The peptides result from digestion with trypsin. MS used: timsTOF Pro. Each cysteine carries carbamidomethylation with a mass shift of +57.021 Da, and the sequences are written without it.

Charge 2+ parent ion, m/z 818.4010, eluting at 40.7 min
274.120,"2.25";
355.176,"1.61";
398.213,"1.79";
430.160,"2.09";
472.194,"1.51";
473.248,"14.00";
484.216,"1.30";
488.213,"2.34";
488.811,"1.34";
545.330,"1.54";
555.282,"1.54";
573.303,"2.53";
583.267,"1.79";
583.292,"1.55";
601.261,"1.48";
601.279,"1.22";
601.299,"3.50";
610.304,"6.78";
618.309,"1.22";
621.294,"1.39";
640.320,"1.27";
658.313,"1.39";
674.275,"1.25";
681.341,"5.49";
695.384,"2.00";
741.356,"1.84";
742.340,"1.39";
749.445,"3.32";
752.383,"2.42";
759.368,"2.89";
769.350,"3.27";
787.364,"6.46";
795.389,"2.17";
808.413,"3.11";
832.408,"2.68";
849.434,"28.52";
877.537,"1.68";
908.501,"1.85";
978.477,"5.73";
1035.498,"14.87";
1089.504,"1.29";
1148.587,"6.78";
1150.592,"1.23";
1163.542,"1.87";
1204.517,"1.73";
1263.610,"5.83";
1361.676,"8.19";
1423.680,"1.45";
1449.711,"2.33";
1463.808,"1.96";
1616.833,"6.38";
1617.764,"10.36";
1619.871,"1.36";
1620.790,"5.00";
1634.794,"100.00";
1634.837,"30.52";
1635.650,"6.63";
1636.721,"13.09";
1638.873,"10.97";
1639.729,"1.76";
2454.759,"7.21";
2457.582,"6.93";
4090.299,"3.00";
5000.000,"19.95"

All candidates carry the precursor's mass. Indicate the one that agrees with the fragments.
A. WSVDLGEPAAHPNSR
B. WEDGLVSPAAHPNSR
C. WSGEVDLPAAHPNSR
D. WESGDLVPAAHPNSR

A, i.e. WSVDLGEPAAHPNSR. The b and y ions that match come to 16 for A, 9 for B, 10 for C and 8 for D.

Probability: 0.99
Labelled peaks: 274.120 [b2], 355.176 [b3-H2O], 473.248 [y4], 488.213 [b4], 573.303 [a5], 583.292 [b5-H2O], 601.299 [b5], 610.304 [y5], 658.313 [b6], 681.341 [y6], 752.383 [y7], 759.368 [a7], 769.350 [b7-H2O], 787.364 [b7], 832.408 [y8-NH3], 849.434 [y8], 978.477 [y9], 1035.498 [y10], 1148.587 [y11], 1163.542 [b11], 1263.610 [y12], 1449.711 [y14]